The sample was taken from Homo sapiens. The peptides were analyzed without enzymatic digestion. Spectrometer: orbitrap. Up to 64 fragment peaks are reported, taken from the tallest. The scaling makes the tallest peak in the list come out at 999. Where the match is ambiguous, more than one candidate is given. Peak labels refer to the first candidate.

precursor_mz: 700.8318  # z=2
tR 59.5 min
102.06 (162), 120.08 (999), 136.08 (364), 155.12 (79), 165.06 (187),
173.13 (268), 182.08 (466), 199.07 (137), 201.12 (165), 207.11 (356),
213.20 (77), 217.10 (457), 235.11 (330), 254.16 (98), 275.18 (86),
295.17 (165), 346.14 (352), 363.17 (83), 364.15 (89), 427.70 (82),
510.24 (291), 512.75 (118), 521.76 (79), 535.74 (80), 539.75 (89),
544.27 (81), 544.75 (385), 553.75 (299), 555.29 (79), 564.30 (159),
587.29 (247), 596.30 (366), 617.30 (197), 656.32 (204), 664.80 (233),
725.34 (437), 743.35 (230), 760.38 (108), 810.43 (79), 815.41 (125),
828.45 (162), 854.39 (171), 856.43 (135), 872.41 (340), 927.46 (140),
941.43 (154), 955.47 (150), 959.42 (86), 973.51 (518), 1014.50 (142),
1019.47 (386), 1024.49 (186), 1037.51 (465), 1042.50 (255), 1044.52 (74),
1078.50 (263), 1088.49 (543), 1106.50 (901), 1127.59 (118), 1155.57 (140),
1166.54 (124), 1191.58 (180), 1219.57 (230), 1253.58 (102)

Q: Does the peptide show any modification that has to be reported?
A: Yep: oxidation on M9.

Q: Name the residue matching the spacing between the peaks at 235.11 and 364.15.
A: Peak-to-peak difference 129.04; matches glutamate (E), residue mass 129.04.

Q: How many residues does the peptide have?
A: A total of 12 residues.

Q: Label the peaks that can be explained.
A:
immonium F	120.08
b10	1106.50
b10-H2O	1088.49
y9-CH4SO	973.51
y1	182.08
y9	1037.51
b2-H2O	217.10
b9	1019.47
b10-H2O++	544.75
immonium Y	136.08
a2	207.11
b3-H2O	346.14
b2	235.11
b10++	553.75
b9++	510.24
int(SL-CO)	173.13
a10	1078.50
b10-CH4SO	1042.50
b11	1219.57
int(PRPTGM(+15.99))	656.32
b5	617.30
a11	1191.58
y2	295.17
int(SL)	201.12
immonium E	102.06
b7	815.41
y11	1253.58
int(PR)	254.16
b3	364.15

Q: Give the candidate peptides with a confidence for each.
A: FSEPRPTGM(+15.99)SLY (99%)

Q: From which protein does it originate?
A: Coiled-coil domain-containing protein 117 (CCDC117, Q8IWD4), residues 253 to 264.

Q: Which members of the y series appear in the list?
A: y1, y2, y9 and y11.